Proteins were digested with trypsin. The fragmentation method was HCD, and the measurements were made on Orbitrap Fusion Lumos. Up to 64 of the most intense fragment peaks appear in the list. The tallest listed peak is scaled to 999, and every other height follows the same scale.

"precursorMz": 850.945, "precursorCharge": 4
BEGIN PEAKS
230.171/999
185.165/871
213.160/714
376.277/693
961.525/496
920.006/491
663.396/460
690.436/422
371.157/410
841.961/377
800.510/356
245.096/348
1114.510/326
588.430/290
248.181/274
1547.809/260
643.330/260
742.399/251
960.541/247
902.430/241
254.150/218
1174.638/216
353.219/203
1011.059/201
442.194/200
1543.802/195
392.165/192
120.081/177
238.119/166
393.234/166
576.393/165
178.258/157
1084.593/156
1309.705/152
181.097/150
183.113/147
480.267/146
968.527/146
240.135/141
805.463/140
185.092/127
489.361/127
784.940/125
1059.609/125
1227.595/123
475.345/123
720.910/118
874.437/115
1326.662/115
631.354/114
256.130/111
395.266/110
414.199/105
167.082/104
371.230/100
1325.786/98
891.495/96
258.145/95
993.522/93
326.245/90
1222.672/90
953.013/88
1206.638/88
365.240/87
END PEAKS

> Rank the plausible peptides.
VIISSPSADAPMFVM[Oxidation]GVNQDK[TMT6plex]YDNSLK[TMT6plex]
Confidence: 90%
Other contenders: VIISSPSADAPM[Oxidation]FVMGVNQDK[TMT6plex]YDNSLK[TMT6plex], 5%
Same sequence; the site is what is uncertain.

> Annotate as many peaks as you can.
whole tag (230.171), a2 (185.165), b2 (213.160), y1 (376.277), y13-CH4SO++ (961.525), y12++ (920.006), y7++ (663.396), y4 (690.436), int PSAD (371.157), y10++ (841.961), int PSADA (442.194), imm(F) (120.081), int PSA-H2O (238.119), y3 (576.393), y6 (968.527), y5 (805.463), y2 (489.361), y9++ (784.940), y8++ (720.910), int PSA (256.130), b4-H2O (395.266), y7 (1325.786), y11++ (891.495), y13++ (993.522), b3 (326.245)

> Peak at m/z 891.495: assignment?
Peak m/z 891.495 -> y11++: the last 11 residues (VNQDKYDNSLK), charge 2+.

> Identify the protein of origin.
Glyceraldehyde-3-phosphate dehydrogenase (A0A8C2QBT1), residues 99 to 125; number of other genes with the same peptide: 2.

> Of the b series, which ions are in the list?
b2 and b3.

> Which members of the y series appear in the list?
y1, y2, y3, y4, y5, y6, y7, y8, y9, y10, y11, y12 and y13.